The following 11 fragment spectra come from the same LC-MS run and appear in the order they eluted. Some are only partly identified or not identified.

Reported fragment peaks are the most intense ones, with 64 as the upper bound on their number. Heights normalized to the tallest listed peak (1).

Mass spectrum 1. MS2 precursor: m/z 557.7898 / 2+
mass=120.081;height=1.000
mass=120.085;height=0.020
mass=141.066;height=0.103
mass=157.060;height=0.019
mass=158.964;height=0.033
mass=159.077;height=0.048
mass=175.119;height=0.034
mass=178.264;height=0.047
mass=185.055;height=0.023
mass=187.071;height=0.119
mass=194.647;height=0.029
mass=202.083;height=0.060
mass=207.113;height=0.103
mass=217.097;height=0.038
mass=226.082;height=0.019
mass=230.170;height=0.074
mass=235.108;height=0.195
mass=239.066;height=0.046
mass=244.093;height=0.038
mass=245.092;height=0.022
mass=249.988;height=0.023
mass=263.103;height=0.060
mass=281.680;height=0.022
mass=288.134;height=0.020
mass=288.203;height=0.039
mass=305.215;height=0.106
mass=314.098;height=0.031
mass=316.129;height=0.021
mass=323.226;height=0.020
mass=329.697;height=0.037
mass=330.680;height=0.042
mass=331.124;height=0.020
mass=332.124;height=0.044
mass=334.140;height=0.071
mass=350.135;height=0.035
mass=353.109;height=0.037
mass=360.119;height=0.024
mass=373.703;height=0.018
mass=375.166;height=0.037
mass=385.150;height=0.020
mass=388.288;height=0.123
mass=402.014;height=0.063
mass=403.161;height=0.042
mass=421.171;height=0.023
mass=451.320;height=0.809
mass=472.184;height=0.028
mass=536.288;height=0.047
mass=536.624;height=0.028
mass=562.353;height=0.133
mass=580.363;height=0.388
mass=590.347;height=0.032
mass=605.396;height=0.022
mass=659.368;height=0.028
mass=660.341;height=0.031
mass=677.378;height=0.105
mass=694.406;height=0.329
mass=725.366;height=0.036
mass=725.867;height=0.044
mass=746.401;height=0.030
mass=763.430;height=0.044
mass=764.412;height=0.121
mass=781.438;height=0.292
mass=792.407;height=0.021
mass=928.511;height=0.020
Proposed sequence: ADFSNEK(+304.21), probability 98%
Theoretical neutral mass: 1113.5627 Da; Cleavages seen: 5 of 6; Source protein: Acylphosphatase-2 (Acyp2, P56375)
Ion assignments: {"120.08": "immonium F", "159.08": "a2", "187.07": "b2", "202.08": "internal SN", "207.11": "internal FS-CO", "217.10": "internal FS-H2O", "226.08": "internal NE-H2O", "235.11": "internal FS", "244.09": "internal NE", "263.10": "internal DF", "305.22": "intact tag", "316.13": "b3-H2O", "331.12": "internal SNE", "332.12": "internal DFS-H2O", "334.14": "b3", "350.14": "internal DFS", "403.16": "b4-H2O", "421.17": "b4", "451.32": "y1", "562.35": "y2-H2O", "580.36": "y2", "677.38": "y3-NH3", "694.41": "y3", "763.43": "y4-H2O", "764.41": "y4-NH3", "781.44": "y4", "928.51": "y5"}

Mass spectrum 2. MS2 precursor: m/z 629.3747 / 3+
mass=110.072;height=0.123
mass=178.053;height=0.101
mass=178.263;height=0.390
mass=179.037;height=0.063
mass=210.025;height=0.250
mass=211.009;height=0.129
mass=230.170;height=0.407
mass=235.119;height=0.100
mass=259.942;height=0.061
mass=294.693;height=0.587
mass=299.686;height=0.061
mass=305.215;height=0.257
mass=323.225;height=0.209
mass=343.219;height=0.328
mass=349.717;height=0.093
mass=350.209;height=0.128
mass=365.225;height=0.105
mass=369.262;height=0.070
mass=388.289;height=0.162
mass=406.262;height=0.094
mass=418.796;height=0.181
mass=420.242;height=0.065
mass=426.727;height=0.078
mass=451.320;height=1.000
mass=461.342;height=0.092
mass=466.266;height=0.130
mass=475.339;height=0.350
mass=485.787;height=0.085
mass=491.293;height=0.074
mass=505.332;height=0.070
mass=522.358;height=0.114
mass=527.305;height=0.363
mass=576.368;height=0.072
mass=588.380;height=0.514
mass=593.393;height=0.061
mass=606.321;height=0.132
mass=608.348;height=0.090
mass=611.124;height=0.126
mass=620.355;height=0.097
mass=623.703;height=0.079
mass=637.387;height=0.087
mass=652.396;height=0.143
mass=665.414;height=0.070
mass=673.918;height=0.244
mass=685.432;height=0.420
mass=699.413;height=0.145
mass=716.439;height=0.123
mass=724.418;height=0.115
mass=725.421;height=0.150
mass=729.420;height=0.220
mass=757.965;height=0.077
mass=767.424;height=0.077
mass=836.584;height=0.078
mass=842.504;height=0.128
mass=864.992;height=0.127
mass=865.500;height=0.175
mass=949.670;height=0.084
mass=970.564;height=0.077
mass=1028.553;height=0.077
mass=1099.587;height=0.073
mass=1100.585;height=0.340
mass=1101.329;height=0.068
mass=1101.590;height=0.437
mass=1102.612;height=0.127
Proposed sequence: (+304.21)-TVAH(+15.99)IQTVQHK(+304.21), probability 90%
Theoretical neutral mass: 1885.1031 Da; Cleavages seen: 9 of 10; Source protein: Long-chain specific acyl-CoA dehydrogenase, mitochondrial (Acadl, P51174)
Ion assignments: {"110.07": "immonium H", "294.69": "y2^2+", "305.22": "intact tag", "350.21": "y3-NH3^2+", "406.26": "b1", "451.32": "y1", "485.79": "b6^2+", "505.33": "b2", "527.31": "b7-H2O^2+", "576.37": "b3", "588.38": "y2", "623.70": "precursor-NH3^3+", "699.41": "y3-NH3", "716.44": "y3", "729.42": "b4", "842.50": "b5", "970.56": "b6"}

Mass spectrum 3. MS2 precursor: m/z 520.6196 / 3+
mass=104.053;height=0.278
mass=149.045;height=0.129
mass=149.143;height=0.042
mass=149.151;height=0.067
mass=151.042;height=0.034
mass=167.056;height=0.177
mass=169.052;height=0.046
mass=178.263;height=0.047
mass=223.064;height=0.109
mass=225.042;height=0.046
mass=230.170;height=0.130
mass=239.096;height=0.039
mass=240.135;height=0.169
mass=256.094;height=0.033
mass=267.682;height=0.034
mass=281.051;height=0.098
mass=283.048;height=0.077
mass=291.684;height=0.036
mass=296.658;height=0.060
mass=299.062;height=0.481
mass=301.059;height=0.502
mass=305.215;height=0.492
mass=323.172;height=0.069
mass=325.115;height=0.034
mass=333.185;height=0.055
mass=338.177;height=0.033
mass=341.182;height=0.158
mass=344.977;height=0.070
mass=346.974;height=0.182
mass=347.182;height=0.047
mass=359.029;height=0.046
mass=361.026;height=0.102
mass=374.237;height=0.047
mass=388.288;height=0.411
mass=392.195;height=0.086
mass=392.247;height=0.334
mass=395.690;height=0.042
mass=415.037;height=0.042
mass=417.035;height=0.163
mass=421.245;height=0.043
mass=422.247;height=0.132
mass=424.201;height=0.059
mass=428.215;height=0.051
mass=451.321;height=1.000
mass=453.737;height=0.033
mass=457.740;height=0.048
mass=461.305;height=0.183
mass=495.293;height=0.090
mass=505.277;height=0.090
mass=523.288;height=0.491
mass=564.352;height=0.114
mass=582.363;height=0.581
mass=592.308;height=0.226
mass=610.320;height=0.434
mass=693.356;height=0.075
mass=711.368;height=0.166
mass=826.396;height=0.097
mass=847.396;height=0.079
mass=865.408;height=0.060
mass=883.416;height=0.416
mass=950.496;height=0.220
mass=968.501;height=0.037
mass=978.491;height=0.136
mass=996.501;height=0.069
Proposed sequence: none found

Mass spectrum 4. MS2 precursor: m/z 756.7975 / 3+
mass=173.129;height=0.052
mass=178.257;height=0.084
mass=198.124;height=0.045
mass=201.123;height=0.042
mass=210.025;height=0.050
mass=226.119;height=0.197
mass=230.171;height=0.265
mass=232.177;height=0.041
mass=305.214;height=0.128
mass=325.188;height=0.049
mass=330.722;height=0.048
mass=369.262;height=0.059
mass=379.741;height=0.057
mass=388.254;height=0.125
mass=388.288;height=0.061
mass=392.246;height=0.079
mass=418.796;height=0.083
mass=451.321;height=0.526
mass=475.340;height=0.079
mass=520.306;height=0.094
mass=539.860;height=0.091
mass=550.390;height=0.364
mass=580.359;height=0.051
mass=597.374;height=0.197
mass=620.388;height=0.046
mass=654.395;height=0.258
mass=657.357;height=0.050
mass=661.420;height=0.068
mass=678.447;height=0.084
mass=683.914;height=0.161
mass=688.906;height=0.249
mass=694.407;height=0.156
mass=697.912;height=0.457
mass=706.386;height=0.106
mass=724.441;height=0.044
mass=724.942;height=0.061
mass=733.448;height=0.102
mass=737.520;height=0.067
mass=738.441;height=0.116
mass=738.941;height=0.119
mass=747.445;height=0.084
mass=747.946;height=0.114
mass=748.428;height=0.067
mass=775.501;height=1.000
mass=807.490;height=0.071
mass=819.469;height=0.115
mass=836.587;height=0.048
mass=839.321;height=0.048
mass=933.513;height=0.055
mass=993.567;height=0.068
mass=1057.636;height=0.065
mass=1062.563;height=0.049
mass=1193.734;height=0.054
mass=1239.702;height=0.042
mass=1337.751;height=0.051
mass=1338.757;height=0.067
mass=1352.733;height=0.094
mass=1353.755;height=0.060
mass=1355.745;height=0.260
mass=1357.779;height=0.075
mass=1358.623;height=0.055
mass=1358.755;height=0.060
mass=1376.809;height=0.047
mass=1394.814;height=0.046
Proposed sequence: (+304.21)-K(+304.21)VLEDNSVPQVK(+304.21), probability 99%
Theoretical neutral mass: 2267.3671 Da; Cleavages seen: 11 of 11; Source protein: Pyruvate dehydrogenase E1 component subunit beta, mitochondrial (Pdhb, Q9D051)
Ion assignments: {"198.12": "internal PQ-CO", "226.12": "internal PQ", "305.21": "intact tag", "325.19": "internal VPQ", "369.26": "b1^2+", "379.74": "y4-NH3^2+", "388.25": "y4^2+", "418.80": "b2^2+", "451.32": "y1", "475.34": "b3^2+", "539.86": "b4^2+", "550.39": "y2", "597.37": "b5^2+", "654.40": "b6^2+", "661.42": "y3-NH3", "678.45": "y3", "688.91": "b7-H2O^2+", "697.91": "b7^2+", "737.52": "b1", "738.44": "b8-H2O^2+", "738.94": "b8-H2O^2+ isotope", "747.45": "b8^2+", "747.95": "b8^2+ isotope", "775.50": "y4", "836.59": "b2", "1057.64": "y7-H2O", "1193.73": "b5", "1376.81": "b7-H2O", "1394.81": "b7"}

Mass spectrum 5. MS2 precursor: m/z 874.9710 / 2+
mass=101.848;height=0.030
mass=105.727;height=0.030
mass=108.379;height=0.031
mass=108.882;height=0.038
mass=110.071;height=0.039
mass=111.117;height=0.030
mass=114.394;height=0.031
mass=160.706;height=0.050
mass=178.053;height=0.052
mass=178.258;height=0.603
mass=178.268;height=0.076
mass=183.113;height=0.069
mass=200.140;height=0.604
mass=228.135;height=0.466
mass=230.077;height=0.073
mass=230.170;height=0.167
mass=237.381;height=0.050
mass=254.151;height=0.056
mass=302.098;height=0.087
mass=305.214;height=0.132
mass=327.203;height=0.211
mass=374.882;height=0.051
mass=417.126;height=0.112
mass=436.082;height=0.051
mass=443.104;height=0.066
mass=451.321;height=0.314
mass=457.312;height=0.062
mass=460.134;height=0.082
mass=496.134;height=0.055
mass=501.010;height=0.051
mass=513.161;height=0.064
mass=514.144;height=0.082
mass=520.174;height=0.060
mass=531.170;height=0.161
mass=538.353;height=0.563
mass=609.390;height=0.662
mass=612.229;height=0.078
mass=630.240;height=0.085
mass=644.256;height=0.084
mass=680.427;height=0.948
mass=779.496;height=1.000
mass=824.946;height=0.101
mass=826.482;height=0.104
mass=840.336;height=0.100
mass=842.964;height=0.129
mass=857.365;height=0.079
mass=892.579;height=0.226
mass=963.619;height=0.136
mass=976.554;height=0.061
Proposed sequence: NLVNDDDAIVAASK(+304.21), probability 99%
Theoretical neutral mass: 1747.9277 Da; Cleavages seen: 9 of 13; Source protein: Ubiquitin-protein ligase E3A (Ube3a, O08759)
Ion assignments: {"200.14": "a2", "228.14": "b2", "230.08": "internal ND", "302.10": "internal DDA", "305.21": "intact tag", "327.20": "b3", "417.13": "internal DDDA", "451.32": "y1", "460.13": "internal NDDD", "538.35": "y2", "609.39": "y3", "680.43": "y4", "779.50": "y5", "840.34": "b8-NH3", "857.37": "b8", "892.58": "y6", "963.62": "y7"}

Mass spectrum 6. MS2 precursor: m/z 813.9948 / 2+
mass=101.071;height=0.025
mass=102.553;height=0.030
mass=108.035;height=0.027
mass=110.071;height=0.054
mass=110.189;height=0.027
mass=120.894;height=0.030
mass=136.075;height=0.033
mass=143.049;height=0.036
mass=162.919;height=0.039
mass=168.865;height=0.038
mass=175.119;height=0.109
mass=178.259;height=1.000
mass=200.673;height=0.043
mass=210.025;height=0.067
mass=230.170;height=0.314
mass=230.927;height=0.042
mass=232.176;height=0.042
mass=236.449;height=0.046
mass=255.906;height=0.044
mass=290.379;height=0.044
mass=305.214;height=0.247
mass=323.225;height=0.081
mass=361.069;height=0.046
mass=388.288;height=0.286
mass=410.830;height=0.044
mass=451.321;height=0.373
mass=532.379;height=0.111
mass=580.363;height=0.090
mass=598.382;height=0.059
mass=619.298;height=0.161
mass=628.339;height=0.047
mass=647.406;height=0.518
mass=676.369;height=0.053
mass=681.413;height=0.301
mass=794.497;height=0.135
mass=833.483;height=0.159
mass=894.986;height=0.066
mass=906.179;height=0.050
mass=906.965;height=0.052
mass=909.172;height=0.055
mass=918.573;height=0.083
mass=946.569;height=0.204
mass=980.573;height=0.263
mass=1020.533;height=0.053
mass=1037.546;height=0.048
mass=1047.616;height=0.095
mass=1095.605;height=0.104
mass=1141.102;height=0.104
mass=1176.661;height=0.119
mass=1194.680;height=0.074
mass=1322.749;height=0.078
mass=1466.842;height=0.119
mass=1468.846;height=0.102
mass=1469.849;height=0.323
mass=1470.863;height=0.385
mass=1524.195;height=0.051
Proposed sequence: K(+304.21)VDWLTEK(+304.21), probability 65%; (+304.21)-KVDWLTEK(+304.21), probability 30%
Too few site-determining ions to place the modification firmly.
Ion assignments for the first candidate: {"305.21": "intact tag", "451.32": "y1", "532.38": "b2", "580.36": "y2", "647.41": "b3", "681.41": "y3", "794.50": "y4", "833.48": "b4", "918.57": "a5", "946.57": "b5", "980.57": "y5", "1047.62": "b6", "1095.61": "y6", "1176.66": "b7", "1194.68": "y7"}

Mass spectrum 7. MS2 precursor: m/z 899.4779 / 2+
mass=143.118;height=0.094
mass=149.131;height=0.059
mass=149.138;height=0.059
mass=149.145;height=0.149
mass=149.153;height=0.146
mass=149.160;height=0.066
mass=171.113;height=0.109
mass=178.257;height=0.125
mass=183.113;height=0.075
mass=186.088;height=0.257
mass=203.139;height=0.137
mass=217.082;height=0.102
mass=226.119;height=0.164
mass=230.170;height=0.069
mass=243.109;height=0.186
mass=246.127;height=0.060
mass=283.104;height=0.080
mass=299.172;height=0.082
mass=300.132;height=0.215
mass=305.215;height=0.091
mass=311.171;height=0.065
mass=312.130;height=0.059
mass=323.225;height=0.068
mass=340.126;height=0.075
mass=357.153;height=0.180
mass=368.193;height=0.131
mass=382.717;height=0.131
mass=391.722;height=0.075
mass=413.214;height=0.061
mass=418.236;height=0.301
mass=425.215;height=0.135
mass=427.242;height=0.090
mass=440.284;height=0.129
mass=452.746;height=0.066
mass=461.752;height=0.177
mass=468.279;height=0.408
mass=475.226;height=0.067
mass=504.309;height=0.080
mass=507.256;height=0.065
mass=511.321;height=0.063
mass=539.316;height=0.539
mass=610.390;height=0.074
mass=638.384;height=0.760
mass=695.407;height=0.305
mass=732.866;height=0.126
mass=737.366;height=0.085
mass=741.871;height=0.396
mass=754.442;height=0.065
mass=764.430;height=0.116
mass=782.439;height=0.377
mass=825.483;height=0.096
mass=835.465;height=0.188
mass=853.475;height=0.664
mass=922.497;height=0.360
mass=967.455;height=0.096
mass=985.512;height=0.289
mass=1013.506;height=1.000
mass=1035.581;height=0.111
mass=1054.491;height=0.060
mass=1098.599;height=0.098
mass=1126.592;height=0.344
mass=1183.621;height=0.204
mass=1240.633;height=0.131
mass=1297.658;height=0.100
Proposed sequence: (+304.21)-YAVGSAC(+57.02)IGGGQGIAL, probability 99%
Theoretical neutral mass: 1796.9416 Da; Cleavages seen: 12 of 15; Source protein: 3-ketoacyl-CoA thiolase, mitochondrial (Acaa2, Q8BWT1)
Ion assignments: {"143.12": "internal AV-CO", "171.11": "internal AV", "186.09": "internal GQ", "203.14": "y2", "243.11": "internal GGQ", "299.17": "internal QGI", "300.13": "internal GGGQ", "305.22": "intact tag", "440.28": "a1", "468.28": "b1", "511.32": "a2", "539.32": "b2", "610.39": "a3", "638.38": "b3", "695.41": "b4", "754.44": "a5", "764.43": "b5-H2O", "782.44": "b5", "825.48": "a6", "835.47": "b6-H2O", "853.48": "b6", "985.51": "a7", "1013.51": "b7", "1098.60": "a8", "1126.59": "b8", "1183.62": "b9", "1240.63": "b10", "1297.66": "b11"}

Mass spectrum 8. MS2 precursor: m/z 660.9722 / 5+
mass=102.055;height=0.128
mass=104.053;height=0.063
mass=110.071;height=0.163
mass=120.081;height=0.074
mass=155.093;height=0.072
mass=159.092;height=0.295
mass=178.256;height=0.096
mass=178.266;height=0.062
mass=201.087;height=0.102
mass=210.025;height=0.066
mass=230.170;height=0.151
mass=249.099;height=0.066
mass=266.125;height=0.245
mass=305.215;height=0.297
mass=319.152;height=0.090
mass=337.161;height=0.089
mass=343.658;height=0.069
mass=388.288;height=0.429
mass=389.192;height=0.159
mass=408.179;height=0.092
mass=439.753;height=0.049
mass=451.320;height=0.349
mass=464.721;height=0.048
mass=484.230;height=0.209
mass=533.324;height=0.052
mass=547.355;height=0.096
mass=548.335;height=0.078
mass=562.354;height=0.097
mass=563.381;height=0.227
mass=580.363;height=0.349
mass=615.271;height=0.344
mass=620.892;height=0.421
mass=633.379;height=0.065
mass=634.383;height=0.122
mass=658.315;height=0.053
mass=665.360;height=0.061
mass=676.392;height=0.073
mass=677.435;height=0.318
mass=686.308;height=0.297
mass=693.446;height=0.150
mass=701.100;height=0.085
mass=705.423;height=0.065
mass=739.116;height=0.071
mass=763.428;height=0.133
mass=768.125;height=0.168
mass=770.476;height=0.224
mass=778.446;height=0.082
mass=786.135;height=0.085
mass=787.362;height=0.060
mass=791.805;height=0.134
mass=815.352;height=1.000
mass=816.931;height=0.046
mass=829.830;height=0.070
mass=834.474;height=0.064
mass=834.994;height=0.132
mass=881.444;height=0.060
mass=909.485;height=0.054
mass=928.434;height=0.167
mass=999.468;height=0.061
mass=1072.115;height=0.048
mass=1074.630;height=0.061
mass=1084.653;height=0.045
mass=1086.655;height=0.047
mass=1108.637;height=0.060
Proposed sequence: HQAFMAELASNK(+304.21)EWLDK(+304.21)IEK(+304.21), probability 99%
Theoretical neutral mass: 3299.8158 Da; Cleavages seen: 18 of 19; Source protein: Spectrin beta chain, non-erythrocytic 1 (Sptbn1, Q62261)
Ion assignments: {"102.06": "immonium E", "104.05": "immonium M", "110.07": "immonium H", "120.08": "immonium F", "159.09": "immonium W", "201.09": "internal AE", "249.10": "b2-NH3", "266.13": "b2", "305.22": "intact tag", "319.15": "b3-H2O", "337.16": "b3", "343.66": "b6^2+", "408.18": "b7^2+", "451.32": "y1", "464.72": "b8^2+", "484.23": "b4", "547.36": "internal NK(+304.21)", "548.34": "internal DK(+304.21)", "562.35": "y2-H2O", "563.38": "y4^2+", "580.36": "y2", "615.27": "b5", "620.89": "y5^2+", "634.38": "internal SNK(+304.21)", "658.32": "a6", "676.39": "internal NK(+304.21)E", "677.44": "y6^2+", "686.31": "b6", "693.45": "y3", "701.10": "y9^3+", "705.42": "internal ASNK(+304.21)", "739.12": "y10^3+", "763.43": "internal SNK(+304.21)E", "768.13": "y11^3+", "770.48": "y7^2+", "791.81": "y12^3+", "815.35": "b7", "816.93": "b12^2+", "834.99": "y8^2+", "881.44": "b13^2+", "928.43": "b8", "999.47": "b9"}

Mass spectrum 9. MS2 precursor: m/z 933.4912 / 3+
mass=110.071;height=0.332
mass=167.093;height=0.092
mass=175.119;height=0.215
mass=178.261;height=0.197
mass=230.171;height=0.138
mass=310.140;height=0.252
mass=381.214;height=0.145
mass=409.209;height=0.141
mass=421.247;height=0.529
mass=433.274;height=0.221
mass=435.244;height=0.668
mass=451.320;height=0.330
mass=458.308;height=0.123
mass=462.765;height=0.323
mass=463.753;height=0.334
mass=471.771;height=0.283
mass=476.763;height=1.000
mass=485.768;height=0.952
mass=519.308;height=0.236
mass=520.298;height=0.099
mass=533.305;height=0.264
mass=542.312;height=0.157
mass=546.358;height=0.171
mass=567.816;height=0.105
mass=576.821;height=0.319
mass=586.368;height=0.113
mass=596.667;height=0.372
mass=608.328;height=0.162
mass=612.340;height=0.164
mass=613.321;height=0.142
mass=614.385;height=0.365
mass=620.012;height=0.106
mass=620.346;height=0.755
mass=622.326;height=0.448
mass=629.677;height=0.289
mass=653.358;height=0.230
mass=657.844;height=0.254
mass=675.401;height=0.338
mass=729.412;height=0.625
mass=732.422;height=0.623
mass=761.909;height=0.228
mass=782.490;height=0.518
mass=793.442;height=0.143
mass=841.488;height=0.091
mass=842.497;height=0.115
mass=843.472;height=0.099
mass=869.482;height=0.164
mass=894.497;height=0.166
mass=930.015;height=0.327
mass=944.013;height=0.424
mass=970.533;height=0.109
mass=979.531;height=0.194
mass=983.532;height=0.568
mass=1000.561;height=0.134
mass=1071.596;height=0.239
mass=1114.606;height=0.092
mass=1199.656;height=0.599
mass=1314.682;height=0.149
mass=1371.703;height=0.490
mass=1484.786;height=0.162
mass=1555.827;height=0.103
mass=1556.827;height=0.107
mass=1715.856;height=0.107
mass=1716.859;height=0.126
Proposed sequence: (+304.21)-QIEGHTIC(+57.02)ALGDGAAW(+31.99)PVQGLIR, probability 90%
Theoretical neutral mass: 2797.4506 Da; Cleavages seen: 18 of 22; Source protein: NADH dehydrogenase [ubiquinone] flavoprotein 1, mitochondrial (Ndufv1, Q91YT0)
Ion assignments: {"110.07": "immonium H", "175.12": "y1", "433.27": "b1", "435.24": "b5^2+", "458.31": "y4", "476.76": "b6-H2O^2+", "485.77": "b6^2+", "533.31": "b7-H2O^2+", "542.31": "b7^2+", "546.36": "b2", "586.37": "y5", "613.32": "b8-H2O^2+", "622.33": "b8^2+", "657.84": "b9^2+", "675.40": "b3", "732.42": "b4", "782.49": "y7", "841.49": "a5", "869.48": "b5", "970.53": "b6", "983.53": "y8-NH3", "1000.56": "y8", "1071.60": "y9", "1199.66": "y11", "1314.68": "b9", "1371.70": "y13", "1484.79": "b11", "1555.83": "y15", "1556.83": "y15 isotope", "1715.86": "y16", "1716.86": "y16 isotope"}

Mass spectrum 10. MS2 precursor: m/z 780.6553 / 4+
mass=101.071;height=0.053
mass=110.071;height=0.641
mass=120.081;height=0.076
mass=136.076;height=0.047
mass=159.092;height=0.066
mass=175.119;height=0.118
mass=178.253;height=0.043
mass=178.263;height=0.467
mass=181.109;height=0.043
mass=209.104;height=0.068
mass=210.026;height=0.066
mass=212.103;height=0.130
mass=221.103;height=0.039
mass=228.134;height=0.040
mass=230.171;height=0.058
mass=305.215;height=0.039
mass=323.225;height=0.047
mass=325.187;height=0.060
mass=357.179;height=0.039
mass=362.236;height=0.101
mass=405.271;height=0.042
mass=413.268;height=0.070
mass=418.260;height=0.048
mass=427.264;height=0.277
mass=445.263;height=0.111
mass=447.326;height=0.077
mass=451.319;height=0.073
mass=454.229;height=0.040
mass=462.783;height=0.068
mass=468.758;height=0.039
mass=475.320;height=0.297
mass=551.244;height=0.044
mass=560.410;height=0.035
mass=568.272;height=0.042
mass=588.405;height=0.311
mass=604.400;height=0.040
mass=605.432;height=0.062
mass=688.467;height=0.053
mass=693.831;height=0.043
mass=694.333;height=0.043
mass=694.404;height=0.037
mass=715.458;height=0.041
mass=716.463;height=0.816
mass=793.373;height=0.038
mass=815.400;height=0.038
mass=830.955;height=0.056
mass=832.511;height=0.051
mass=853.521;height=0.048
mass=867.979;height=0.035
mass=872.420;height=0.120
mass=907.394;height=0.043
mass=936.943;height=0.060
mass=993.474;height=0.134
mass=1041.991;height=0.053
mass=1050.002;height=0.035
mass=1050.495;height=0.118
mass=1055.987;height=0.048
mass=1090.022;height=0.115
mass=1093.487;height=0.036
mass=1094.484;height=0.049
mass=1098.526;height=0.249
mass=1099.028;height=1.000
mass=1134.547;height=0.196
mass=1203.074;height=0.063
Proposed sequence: (+304.21)-GIIQHAPNLENIELYWNSYN(+0.98)NRR, probability 65%; (+304.21)-GIIQHAPNLENIELYWN(+0.98)SYNNRR, probability 15%; (+304.21)-GIIQHAPNLENIELYWNSYNN(+0.98)RR, probability 5%
Too few site-determining ions to place the modification firmly.
Source protein: Protein NDRG2 (Ndrg2, Q9QYG0)
Ion assignments for the first candidate: {"101.07": "immonium Q", "110.07": "immonium H", "136.08": "immonium Y", "159.09": "immonium W", "175.12": "y1", "181.11": "internal HA-CO", "209.10": "internal HA", "212.10": "internal PN", "228.13": "internal NL", "305.22": "intact tag", "325.19": "internal PNL", "357.18": "internal NLE", "362.24": "b1", "418.26": "b5-H2O^2+", "427.26": "b5^2+", "445.26": "y3", "447.33": "a2", "454.23": "internal PNLE", "462.78": "b6^2+", "475.32": "b2", "560.41": "a3", "568.27": "internal PNLEN", "588.41": "b3", "688.47": "a4", "693.83": "y10^2+", "694.33": "y10^2+ isotope", "716.46": "b4", "853.52": "b5", "907.39": "y7-NH3", "1050.00": "y16^2+", "1090.02": "y17-NH3^2+", "1093.49": "y8-NH3", "1094.48": "y8-NH3 isotope", "1098.53": "y17^2+"}

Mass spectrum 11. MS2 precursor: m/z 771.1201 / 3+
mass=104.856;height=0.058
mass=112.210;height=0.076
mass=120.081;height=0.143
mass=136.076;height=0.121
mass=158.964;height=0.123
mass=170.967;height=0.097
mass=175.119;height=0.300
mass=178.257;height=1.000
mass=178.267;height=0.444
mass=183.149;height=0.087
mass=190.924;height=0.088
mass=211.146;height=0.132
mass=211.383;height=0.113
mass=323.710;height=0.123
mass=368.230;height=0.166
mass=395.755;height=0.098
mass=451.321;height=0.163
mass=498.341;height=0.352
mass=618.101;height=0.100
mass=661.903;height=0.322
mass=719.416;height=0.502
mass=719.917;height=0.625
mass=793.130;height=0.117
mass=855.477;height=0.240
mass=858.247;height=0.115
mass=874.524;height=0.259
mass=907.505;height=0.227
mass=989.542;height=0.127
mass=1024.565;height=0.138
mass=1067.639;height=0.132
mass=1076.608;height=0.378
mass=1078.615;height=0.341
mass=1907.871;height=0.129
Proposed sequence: (+304.21)-LLEVDN(+0.98)RVVLPMELPIR, probability 90%
Theoretical neutral mass: 2310.3306 Da; Cleavages seen: 6 of 16
Ion assignments: {"175.12": "y1", "368.23": "y3-NH3", "498.34": "y4", "661.90": "y11^2+", "719.42": "y12^2+", "719.92": "y12^2+ isotope", "855.48": "y7", "874.52": "b5", "907.51": "b13^2+", "989.54": "b6", "1067.64": "y9"}

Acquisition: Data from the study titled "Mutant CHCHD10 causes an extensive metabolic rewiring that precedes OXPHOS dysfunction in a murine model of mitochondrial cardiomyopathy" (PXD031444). Species sampled: Mus musculus. Sample conditions: material: heart. The proteins had been digested by trypsin. Instrument: Orbitrap Fusion Lumos; fragmentation: HCD.